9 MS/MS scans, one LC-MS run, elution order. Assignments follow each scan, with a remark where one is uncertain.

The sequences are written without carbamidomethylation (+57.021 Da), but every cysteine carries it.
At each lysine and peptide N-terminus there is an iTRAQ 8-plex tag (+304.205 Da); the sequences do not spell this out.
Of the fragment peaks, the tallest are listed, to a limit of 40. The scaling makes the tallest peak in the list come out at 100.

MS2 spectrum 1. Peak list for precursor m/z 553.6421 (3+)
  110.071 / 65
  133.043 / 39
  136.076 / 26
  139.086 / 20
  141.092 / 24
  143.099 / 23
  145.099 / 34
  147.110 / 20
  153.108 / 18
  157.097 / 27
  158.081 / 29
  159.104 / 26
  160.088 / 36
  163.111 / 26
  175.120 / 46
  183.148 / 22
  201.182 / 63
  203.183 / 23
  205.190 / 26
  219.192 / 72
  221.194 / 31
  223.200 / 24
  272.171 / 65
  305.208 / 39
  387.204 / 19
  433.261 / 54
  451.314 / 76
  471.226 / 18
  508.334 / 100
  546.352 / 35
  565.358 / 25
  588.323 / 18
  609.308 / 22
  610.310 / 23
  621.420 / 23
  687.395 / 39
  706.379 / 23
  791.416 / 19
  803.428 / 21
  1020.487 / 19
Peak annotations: y1 = 451.31, y2 = 508.33, y3 = 621.42, b2 = 546.35, b3 = 706.38, b6-H2O = 1020.49, imm C(cam) = 133.04, intact tag = 305.21
Top hit: QLCCATIGK (prob. 99%)
Calculated monoisotopic mass: 1657.9105 Da
Taxon: Penaeus vannamei

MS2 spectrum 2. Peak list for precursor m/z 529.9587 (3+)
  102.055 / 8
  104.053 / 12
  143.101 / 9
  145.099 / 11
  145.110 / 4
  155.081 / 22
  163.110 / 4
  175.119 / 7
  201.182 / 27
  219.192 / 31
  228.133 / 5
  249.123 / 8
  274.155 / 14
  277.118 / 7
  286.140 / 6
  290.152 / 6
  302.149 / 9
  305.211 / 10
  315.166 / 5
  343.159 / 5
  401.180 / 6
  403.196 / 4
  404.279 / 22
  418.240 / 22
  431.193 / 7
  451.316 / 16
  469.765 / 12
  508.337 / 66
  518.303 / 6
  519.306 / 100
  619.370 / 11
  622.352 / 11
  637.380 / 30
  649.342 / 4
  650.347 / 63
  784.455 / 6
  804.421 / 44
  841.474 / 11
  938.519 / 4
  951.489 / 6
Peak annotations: y1 = 451.32, y2 = 508.34, y3 = 637.38, y4 = 784.46, y5 = 841.47, y6 = 938.52, y6++ = 469.77, b1 = 404.28, b2 = 519.31, b3 = 650.35, b5 = 804.42, b6 = 951.49, y3-H2O = 619.37, a3 = 622.35, internal-PG = 155.08, internal-FE-CO = 249.12, internal-FE = 277.12, internal-PGF = 302.15, internal-PGFE = 431.19, imm E = 102.06, imm M = 104.05, intact tag = 305.21
Top hit: VDMPGFEGK (prob. 99%)
Calculated monoisotopic mass: 1586.8588 Da
Taxon: Penaeus vannamei

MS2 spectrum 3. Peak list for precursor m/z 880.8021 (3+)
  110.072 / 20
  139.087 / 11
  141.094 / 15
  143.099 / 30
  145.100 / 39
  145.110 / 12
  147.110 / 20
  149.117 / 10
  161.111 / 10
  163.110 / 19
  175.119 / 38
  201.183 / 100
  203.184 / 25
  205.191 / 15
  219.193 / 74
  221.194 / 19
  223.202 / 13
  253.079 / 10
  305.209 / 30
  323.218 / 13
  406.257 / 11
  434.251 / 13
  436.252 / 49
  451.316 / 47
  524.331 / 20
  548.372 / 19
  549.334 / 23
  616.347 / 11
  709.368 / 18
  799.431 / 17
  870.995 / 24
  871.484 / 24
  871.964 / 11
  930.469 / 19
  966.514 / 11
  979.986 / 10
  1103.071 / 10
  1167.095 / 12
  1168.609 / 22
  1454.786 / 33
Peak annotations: y1 = 451.32, y5 = 930.47, y11++ = 966.51, y13++ = 1103.07, b1 = 436.25, b2 = 549.33, b3 = 709.37, b8++ = 799.43, intact tag = 305.21
Top hit: MICPTKEEIGFCDK (prob. 90%)
Calculated monoisotopic mass: 2639.3889 Da
Taxon: Penaeus vannamei

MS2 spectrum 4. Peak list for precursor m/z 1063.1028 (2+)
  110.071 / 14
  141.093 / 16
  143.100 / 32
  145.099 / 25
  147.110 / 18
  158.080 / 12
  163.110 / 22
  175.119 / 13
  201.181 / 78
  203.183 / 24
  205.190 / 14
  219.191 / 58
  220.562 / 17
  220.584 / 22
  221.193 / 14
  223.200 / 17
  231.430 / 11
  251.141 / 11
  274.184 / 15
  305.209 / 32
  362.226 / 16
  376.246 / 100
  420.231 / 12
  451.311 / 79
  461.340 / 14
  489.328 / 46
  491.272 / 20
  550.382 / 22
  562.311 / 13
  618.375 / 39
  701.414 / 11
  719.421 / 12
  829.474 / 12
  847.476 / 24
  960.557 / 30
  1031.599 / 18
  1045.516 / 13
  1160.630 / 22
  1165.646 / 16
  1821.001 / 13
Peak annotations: y1 = 451.31, y2 = 550.38, y8 = 1165.65, b1 = 376.25, b2 = 489.33, b3 = 618.38, b4 = 719.42, b5 = 847.48, b6 = 960.56, b7 = 1031.60, b8 = 1160.63, b4-H2O = 701.41, b5-H2O = 829.47, a2 = 461.34, intact tag = 305.21
Top hit: AIETQLAESQEAVK (prob. 99%)
Calculated monoisotopic mass: 2124.1888 Da

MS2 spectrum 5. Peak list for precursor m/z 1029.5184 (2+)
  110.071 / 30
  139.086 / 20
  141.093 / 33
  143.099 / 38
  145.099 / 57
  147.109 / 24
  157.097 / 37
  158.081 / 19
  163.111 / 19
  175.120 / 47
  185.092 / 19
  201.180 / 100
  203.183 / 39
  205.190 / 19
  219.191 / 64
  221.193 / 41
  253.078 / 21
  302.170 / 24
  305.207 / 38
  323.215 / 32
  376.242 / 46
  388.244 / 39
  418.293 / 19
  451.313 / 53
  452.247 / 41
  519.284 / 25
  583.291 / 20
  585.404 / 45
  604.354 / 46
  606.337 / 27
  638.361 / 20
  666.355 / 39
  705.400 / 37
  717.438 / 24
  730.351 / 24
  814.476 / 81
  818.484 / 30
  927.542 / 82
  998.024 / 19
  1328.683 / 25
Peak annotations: y1 = 451.31, y9 = 1328.68, b1 = 452.25, b2 = 583.29, b3 = 730.35, b3-CH4SO = 666.36
Top hit: M(+15.99)MFPETFNSMAK (prob. 90%)
Calculated monoisotopic mass: 2057.0246 Da
Taxon: Penaeus vannamei

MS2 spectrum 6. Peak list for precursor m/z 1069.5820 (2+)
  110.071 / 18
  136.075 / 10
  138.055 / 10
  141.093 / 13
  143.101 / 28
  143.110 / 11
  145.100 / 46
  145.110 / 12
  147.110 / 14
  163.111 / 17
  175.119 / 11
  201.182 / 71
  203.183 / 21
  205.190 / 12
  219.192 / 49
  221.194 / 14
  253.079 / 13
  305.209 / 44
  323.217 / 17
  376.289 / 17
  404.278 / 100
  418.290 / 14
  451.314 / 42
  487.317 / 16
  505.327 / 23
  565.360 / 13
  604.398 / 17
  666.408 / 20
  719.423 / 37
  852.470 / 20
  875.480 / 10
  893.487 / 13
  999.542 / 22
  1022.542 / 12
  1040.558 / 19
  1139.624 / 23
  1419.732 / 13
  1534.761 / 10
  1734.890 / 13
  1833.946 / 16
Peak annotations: y1 = 451.31, y2 = 565.36, y3 = 666.41, y5 = 852.47, y6 = 999.54, y10 = 1419.73, y11 = 1534.76, y13 = 1734.89, b1 = 404.28, b2 = 505.33, b3 = 604.40, b4 = 719.42, b6 = 893.49, b7 = 1040.56, b8 = 1139.62, b2-H2O = 487.32, b6-H2O = 875.48, b7-H2O = 1022.54, a1 = 376.29
Top hit: VTVDSSFVFGETNK (prob. 99%)
Calculated monoisotopic mass: 2137.1517 Da
Taxon: Penaeus vannamei

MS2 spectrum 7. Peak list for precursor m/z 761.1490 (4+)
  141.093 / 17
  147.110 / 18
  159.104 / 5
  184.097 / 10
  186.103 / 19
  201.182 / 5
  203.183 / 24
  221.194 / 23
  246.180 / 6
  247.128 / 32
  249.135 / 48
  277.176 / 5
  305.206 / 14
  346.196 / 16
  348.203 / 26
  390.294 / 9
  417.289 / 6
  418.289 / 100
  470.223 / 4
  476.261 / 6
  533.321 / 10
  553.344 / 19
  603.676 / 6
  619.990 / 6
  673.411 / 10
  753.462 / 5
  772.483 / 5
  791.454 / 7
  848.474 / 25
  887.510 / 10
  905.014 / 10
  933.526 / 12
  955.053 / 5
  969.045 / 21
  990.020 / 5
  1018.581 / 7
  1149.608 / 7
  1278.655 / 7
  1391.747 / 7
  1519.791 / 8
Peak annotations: y5 = 553.34, y5++ = 277.18, y7 = 753.46, b1 = 418.29, b2 = 533.32, b13+++ = 619.99
Top hit: LDYRPVIDHTLDDAECATVPPAIR (prob. 60%)

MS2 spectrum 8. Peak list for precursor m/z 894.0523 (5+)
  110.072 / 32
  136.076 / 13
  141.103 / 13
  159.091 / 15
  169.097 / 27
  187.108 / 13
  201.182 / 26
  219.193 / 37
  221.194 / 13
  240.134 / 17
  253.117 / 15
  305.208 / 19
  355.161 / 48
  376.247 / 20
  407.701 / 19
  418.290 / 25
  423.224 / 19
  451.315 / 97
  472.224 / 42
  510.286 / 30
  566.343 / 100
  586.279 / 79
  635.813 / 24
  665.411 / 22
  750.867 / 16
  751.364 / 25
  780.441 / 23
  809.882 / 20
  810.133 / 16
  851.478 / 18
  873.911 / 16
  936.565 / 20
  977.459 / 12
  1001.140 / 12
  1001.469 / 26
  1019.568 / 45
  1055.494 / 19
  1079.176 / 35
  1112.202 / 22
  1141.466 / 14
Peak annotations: y1 = 451.32, y2 = 566.34, y3 = 665.41, y4 = 780.44, y5 = 851.48, y7 = 1019.57, y7++ = 510.29, b1 = 376.25, b5++ = 407.70, b6++ = 472.22, b8++ = 586.28, b9++ = 635.81, b25+++ = 977.46, b26+++ = 1001.14, b27+++ = 1055.49, b28+++ = 1079.18, b29+++ = 1112.20, b11-H2O++ = 750.87, internal-PA-CO = 141.10, internal-PA = 169.10, internal-PAA = 240.13, internal-PEGA = 355.16, imm H = 110.07, imm Y = 136.08, imm W = 159.09, b11-H2O++ M+1 = 751.36, b26+++ M+1 = 1001.47
Top hit: AHGEDEIDVFTAWLDHGPSPEGAGHAYAVLPAADVDK (prob. 90%)
Calculated monoisotopic mass: 4465.2076 Da
Taxon: Penaeus vannamei

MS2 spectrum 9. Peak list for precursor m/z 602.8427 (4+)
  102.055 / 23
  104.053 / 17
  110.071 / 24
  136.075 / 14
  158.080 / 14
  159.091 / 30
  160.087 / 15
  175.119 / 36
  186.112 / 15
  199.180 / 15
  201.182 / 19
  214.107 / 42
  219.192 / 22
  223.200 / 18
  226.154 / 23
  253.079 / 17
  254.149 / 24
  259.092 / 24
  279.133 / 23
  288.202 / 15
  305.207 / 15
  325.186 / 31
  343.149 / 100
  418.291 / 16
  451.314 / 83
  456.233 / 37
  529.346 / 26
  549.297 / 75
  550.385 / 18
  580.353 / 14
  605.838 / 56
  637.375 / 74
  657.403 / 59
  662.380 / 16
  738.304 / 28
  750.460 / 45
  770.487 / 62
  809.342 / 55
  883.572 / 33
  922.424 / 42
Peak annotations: y1 = 451.31, y2 = 550.39, b7++ = 549.30, b8++ = 605.84, b9++ = 662.38, imm E = 102.06, imm M = 104.05, imm H = 110.07
Top hit: VQGHLEEIIFEMQVK (prob. 90%)
Calculated monoisotopic mass: 2407.3395 Da

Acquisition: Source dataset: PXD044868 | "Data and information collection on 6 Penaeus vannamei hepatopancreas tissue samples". The sample was taken from Penaeus vannamei. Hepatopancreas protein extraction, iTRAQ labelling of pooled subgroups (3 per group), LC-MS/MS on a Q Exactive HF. The digest was prepared with trypsin. Data acquired on Q Exactive HF.